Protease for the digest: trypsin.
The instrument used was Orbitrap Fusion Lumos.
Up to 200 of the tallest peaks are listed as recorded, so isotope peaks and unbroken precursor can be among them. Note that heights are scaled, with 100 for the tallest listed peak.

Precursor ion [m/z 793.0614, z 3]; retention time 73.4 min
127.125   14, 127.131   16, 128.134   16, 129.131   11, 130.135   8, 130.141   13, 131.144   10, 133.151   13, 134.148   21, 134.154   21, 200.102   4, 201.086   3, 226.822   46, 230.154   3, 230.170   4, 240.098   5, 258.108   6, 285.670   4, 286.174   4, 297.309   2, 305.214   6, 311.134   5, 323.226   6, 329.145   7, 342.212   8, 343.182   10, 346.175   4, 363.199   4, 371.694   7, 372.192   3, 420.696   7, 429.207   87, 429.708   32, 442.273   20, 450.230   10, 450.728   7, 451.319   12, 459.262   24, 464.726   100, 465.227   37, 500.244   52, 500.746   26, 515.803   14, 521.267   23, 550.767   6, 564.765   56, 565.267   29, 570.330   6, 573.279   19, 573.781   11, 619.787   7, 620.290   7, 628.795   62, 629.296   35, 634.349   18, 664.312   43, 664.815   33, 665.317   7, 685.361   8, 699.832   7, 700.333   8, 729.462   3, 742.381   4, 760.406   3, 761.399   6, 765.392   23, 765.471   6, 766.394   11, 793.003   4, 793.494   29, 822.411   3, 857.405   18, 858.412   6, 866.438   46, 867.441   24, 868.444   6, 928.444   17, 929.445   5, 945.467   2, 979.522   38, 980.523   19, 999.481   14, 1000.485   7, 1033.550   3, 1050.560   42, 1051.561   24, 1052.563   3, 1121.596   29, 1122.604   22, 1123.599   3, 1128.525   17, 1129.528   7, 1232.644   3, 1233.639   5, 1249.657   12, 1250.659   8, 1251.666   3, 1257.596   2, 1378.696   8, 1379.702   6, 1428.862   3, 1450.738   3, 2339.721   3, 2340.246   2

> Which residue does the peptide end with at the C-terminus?
Arginine, written R.

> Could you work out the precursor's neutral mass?
Computed: 2376.162 Da. Method: (m/z − 1.00728) × 3.

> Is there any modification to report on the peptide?
Yes. Modification(s): a TMTpro tag on the N-terminus.

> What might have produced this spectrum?
(+304.21)-HQDGDAAEQAALTMIASSTR
ID confidence: 0.99

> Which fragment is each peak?
tag reporter 127.13 | tag reporter 127.13 | tag reporter 128.13 | tag reporter 129.13 | tag reporter 130.14 | tag reporter 130.14 | tag reporter 131.14 | tag reporter 133.15 | tag reporter 134.15 | tag reporter 134.15 | internal-QA 200.10 | internal-AE 201.09 | internal-EQ-H2O 240.10 | internal-EQ 258.11 | b(2)++ 285.67 | internal-ALT 286.17 | intact tag 305.21 | internal-AEQ-H2O 311.13 | internal-AEQ 329.15 | b(3)++ 343.18 | y(3)-NH3 346.18 | y(3) 363.20 | b(4)++ 371.69 | b(5)-NH3++ 420.70 | b(5)++ 429.21 | b(5)++ 13C 429.71 | b(1) 442.27 | y(4) 450.23 | internal-LTMI 459.26 | b(6)++ 464.73 | b(6)++ 13C 465.23 | b(7)++ 500.24 | b(7)++ 13C 500.75 | y(5) 521.27 | b(8)++ 564.77 | b(8)++ 13C 565.27 | b(2) 570.33 | b(9)-H2O++ 619.79 | b(9)-H2O++ 13C 620.29 | b(9)++ 628.80 | b(9)++ 13C 629.30 | y(6) 634.35 | b(10)++ 664.31 | b(10)++ 13C 664.82 | b(10)++ 13C2 665.32 | b(3) 685.36 | b(11)++ 699.83 | b(11)++ 13C 700.33 | b(4) 742.38 | y(7) 765.39 | y(7) 13C 766.39 | b(5) 857.41 | b(5) 13C 858.41 | y(8) 866.44 | y(8) 13C 867.44 | y(8) 13C2 868.44 | b(6) 928.44 | b(6) 13C 929.45 | y(9) 979.52 | y(9) 13C 980.52 | b(7) 999.48 | b(7) 13C 1000.49 | y(10) 1050.56 | y(10) 13C 1051.56 | y(10) 13C2 1052.56 | y(11) 1121.60 | y(11) 13C 1122.60 | y(11) 13C2 1123.60 | b(8) 1128.53 | b(8) 13C 1129.53 | y(12) 1249.66 | y(12) 13C 1250.66 | y(12) 13C2 1251.67 | y(13) 1378.70 | y(13) 13C 1379.70

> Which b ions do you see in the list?
b1, b2, b3, b4, b5, b6, b7, b8, b9, b10 and b11.

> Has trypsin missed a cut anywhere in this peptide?
No missed cleavages.

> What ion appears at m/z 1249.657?
The peak at m/z 1249.657 comes from y(12), that is, the last 12 residues (QAALTMIASSTR), charge 1+.